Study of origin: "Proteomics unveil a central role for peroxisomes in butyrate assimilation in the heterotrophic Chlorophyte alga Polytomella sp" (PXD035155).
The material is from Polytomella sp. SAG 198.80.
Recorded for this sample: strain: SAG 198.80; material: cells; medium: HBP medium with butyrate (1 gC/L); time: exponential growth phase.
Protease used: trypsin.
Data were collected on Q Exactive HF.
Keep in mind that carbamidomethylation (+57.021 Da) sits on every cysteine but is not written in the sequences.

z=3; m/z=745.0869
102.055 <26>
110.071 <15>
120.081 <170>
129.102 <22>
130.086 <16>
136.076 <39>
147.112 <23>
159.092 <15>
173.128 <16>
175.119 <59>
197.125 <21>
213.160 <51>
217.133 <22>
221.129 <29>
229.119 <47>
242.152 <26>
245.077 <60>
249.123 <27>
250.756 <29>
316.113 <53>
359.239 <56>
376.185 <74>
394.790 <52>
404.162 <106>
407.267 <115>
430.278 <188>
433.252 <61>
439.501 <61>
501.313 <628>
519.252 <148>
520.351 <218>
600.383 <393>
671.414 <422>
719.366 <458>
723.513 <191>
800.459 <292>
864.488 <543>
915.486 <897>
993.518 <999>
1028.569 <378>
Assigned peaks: {"y(9)": 915.486, "y(5)": 501.313, "y(7)": 671.414, "y(6)": 600.383, "y(10)": 1028.569, "y(8)": 800.459, "b(5)": 520.351, "y(4)": 430.278, "b(4)": 407.267, "DE internal": 245.077, "y(1)": 175.119, "y(3)": 359.239, "DEA internal": 316.113, "b(2)": 213.160, "ID internal": 229.119, "AVA internal": 242.152, "Imm-E": 102.055}
Peptide call: LVPPLVITNEEIDEAVAAIAR
Match probability: 99%
Elemental formula: C100H169N25O32; Precursor error: +1.0 ppm; Intensity explained: 55%; Cleavages seen: 12 of 20; Protein match: Acetylornithine aminotransferase (A6XGV6); Residues: 160-180; Measured neutral mass: 2232.239 Da; Order not fixed by the main ion series: L1-V2, V6-E11, I19-A20